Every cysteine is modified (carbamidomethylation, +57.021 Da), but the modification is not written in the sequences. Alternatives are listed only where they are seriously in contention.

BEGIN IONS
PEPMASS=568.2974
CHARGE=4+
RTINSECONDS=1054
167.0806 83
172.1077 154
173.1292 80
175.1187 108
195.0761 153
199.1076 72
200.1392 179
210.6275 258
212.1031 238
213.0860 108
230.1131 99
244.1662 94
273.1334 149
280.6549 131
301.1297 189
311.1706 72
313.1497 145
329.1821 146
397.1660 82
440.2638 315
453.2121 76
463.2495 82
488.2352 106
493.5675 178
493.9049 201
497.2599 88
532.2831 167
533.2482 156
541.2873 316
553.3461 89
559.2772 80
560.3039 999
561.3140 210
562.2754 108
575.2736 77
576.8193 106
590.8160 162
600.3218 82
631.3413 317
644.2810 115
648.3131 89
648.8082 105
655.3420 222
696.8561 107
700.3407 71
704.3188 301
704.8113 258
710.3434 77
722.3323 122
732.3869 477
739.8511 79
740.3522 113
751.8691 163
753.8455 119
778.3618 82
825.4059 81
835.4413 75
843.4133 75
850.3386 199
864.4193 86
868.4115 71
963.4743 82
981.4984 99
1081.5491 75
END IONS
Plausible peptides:
1. AKEIAASHTTAVETQTAPNTTK (good)
Mods: none
Theoretical neutral mass: 2269.1550 Da
Precursor error: +2.4 ppm
Backbone bonds with an ion: 9 of 21
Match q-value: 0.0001
Organism: Toxoplasma gondii
Matched peaks:
m/z 463.2495: y4
m/z 560.3039: y5 +P
m/z 280.6549: y5^2+
m/z 631.3413: y6 +A
m/z 732.3869: y7 +T
m/z 200.1392: b2 +AK
m/z 329.1821: b3 +E
m/z 541.2873: b11^2+
m/z 590.8160: b12^2+ +V
m/z 655.3420: b13^2+ +E
m/z 843.4133: y8-NH3
m/z 311.1706: b3-H2O
m/z 532.2831: b11-H2O^2+
m/z 696.8561: b14-H2O^2+
m/z 212.1031: internal AAS-H2O
m/z 230.1131: internal AAS
m/z 313.1497: internal PNT

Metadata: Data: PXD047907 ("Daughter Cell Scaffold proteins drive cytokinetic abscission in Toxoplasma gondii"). Origin (species): Toxoplasma gondii GT1. Tachyzoite lysates immunoprecipitated with anti-HA (Protein A beads); inputs urea/trypsin digested, IPs digested with iST kit (Trypsin/LysC); nanoLC C18 90 min gradient on Q Exactive HF, DDA top20 HCD. Peptides were generated by digestion with trypsin.